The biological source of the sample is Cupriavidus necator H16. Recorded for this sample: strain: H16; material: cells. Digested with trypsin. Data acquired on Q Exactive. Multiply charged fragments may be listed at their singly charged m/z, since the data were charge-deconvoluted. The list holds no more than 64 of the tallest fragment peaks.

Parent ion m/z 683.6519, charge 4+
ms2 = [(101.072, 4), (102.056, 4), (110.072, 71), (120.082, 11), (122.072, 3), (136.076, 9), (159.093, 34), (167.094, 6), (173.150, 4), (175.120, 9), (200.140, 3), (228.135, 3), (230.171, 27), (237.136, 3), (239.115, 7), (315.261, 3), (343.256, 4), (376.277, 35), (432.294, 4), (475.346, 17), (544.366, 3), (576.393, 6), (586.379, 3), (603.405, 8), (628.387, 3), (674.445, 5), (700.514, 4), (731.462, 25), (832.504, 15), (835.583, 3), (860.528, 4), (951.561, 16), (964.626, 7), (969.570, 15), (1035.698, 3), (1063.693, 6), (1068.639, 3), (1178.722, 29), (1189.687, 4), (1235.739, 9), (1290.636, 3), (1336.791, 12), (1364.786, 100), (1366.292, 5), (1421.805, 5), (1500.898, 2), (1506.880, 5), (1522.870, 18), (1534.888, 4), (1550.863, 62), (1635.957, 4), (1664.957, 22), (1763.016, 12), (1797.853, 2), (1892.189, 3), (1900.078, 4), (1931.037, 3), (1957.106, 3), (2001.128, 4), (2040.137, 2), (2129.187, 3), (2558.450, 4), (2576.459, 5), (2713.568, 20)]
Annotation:
| m/z | ion |
|---|---|
| 101.072 | Q immonium |
| 102.056 | E immonium |
| 110.072 | H immonium |
| 136.076 | Y immonium |
| 159.093 | W immonium |
| 200.140 | int QV-CO |
| 228.135 | int QV |
| 230.171 | cleaved tag |
| 237.136 | int VH |
| 239.115 | int HT |
| 315.261 | a1 |
| 343.256 | b1 |
| 376.277 | y1 |
| 432.294 | b3^2 |
| 475.346 | y2 |
| 586.379 | y3-NH3 |
| 603.405 | y3 |
| 674.445 | y4 |
| 700.514 | b2 |
| 731.462 | y5 |
| 832.504 | y6 |
| 835.583 | a3 |
| 951.561 | y7-H2O |
| 964.626 | b4 |
| 969.570 | y7 |
| 1035.698 | a5 |
| 1063.693 | b5 |
| 1068.639 | y8 |
| 1178.722 | b6 |
| 1235.739 | b7 |
| 1336.791 | a8 |
| 1364.786 | b8 |
| 1366.292 | p^2 |
| 1522.870 | a9 |
| 1550.863 | b9 |
| 1763.016 | b11 |
| 1900.078 | b12 |
| 2001.128 | b13 |
| 2040.137 | b14-H2O |
| 2129.187 | b15 |
Peptide matches:
  (tmt)-IK(tmt)YTVDGEWLVHTGAQVK(tmt): secure, 99%
Molecular formula: C118[13C]12H206N27[15N]3O33
Theoretical neutral mass: 2730.5677 Da
Precursor error: +3.9 ppm
Matched intensity: 82%
Cleavages seen: 17 of 17
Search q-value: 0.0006
Protein's organism: Cupriavidus necator
Observed mass: 2730.578 Da